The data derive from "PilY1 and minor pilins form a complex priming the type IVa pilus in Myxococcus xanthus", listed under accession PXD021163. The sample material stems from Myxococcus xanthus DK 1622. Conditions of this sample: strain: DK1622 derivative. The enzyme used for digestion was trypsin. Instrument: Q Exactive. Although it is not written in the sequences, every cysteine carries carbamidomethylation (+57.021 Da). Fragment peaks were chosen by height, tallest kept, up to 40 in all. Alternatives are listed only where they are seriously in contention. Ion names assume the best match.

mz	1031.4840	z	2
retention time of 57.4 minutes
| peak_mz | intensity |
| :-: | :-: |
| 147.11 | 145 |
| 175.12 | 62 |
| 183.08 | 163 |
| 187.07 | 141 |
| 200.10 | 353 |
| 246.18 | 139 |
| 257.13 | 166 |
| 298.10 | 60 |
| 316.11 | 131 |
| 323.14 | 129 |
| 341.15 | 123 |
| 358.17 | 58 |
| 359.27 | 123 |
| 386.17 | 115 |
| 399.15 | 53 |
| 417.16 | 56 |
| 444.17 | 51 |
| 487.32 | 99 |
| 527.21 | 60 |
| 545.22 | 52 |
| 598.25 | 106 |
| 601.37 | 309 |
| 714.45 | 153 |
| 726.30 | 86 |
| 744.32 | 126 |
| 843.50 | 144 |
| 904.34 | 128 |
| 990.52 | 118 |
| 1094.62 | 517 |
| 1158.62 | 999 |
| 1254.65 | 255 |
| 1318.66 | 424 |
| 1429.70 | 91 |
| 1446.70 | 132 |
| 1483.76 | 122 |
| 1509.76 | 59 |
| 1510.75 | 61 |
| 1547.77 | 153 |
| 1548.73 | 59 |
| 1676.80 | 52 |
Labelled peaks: 147.11 y1 +K | 246.18 y2 +V | 359.27 y3 +L | 487.32 y4 +Q | 601.37 y5 +N | 714.45 y6 +I | 843.50 y7 +E | 1158.62 y10 +PAM(ox) | 1318.66 y11 +C | 1446.70 y12 +Q | 1547.77 y13 +T | 1676.80 y14 +E | 200.10 b2 +AQ | 257.13 b3 +G | 386.17 b4 +E | 744.32 b7 +ETQ | 904.34 b8 +C | 1094.62 y10-CH4SO | 1254.65 y11-CH4SO | 1429.70 y12-NH3 | 1483.76 y13-CH4SO | 183.08 b2-NH3 | 598.25 b6-H2O | 726.30 b7-H2O | 358.17 a4 | 187.07 internal-GE | 298.10 internal-GEE-H2O | 316.11 internal-GEE | 417.16 internal-GEET | 444.17 internal-QGEE
Interpretation: AQGEETQCPAM(ox)EINQLVK (prob. 0.99)
PTMs: oxidation on M11 | Molecular formula: C84H140N24O32S2 | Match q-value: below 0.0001 | From protein: Dipeptidyl-peptidase (MXAN_3774, Q1D5W7) | Species: Myxococcus xanthus | Measured neutral mass: 2060.953 Da | Residues whose order the peaks leave open: A1-Q2, P9-M11